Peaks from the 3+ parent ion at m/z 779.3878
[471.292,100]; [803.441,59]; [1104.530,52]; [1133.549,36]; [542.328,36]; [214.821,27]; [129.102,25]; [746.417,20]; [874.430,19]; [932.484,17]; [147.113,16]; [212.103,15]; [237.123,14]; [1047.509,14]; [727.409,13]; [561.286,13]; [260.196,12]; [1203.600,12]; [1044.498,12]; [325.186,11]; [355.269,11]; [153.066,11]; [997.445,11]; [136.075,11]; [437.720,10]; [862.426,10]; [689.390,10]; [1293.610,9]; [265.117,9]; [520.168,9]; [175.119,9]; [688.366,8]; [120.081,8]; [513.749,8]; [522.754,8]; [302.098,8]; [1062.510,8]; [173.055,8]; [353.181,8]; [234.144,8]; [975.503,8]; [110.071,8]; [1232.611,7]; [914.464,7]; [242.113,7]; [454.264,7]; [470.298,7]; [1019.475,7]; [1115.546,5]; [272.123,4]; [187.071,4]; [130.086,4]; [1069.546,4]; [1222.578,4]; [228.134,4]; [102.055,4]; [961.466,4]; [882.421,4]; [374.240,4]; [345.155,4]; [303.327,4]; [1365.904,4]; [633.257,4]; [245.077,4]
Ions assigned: no ion series assigned
Sequence: no reliable match

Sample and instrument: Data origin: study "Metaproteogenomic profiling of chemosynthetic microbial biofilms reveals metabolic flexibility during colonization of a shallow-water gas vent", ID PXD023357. Conditions of this sample: organism: microbial mat metagenome (Epsilon- and Gammaproteobacteria); material: filamentous microbial biofilm; setting: shallow-water marine gas vent, about 3 m depth; extract: total protein, Laemmli buffer and urea, in-gel trypsin digest; method: label-free nanoLC-MS/MS, C18, Q Exactive HF, data-dependent acquisition. enzyme=trypsin.